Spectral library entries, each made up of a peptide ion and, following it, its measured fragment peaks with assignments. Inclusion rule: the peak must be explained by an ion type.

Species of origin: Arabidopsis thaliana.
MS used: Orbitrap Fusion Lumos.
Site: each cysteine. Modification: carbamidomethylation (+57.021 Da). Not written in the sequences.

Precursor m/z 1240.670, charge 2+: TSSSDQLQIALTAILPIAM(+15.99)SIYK
129.102	183	y1-H2O+
136.075	222	immonium Y
147.113	122	y1+
357.176	126	int(DQL)
606.235	125	b6+
701.314	228	b7-H2O+
719.324	252	b7+
728.365	186	y6+
829.368	130	b8-H2O+
847.379	310	b8+
874.503	362	y8-CH4SO+
938.500	999	y8+
960.462	298	b9+
987.589	235	y9-CH4SO+
1013.482	188	b10-H2O+
1031.505	139	b10+
1051.589	616	y9+
1144.579	163	b11+
1164.667	340	y10+
1235.709	335	y11+
1336.761	515	y12+
1449.838	343	y13+
1456.879	159	y14-CH4SO+
1520.876	691	y14+
1633.939	180	y15+
Match probability: 0.99

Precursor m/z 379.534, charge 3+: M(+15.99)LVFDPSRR
112.087	27	immonium R-NH3
120.081	81	immonium F
175.119	116	y1+
197.128	22	b2-CH4SO+
233.132	117	a2+
249.150	40	y4-H2O++
249.643	102	y4-NH3++
258.156	999	y4++
261.127	32	b2+
296.197	27	b3-CH4SO+
315.670	30	y5++
341.194	21	int(PSR)
360.196	17	b3+
389.204	92	y6++
401.227	53	y3-NH3+
418.252	29	y3+
438.738	98	y7++
495.282	31	y8++
498.278	69	y4-NH3+
515.307	66	y4+
558.296	29	b5-CH4SO+
Match probability: 0.99